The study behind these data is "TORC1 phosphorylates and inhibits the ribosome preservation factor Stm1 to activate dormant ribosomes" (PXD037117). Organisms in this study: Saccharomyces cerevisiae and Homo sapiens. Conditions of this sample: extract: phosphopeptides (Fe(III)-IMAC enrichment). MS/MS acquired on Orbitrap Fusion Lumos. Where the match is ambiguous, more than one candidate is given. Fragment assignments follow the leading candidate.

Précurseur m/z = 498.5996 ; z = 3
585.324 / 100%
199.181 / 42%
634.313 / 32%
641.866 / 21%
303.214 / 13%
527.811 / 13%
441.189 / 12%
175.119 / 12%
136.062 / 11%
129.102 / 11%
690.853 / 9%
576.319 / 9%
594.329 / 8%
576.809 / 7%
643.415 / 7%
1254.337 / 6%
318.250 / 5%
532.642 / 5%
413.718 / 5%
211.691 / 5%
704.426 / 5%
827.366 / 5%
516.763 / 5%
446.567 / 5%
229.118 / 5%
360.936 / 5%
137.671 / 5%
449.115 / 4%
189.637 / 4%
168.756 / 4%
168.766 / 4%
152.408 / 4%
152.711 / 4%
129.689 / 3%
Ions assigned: -
Best match: not identified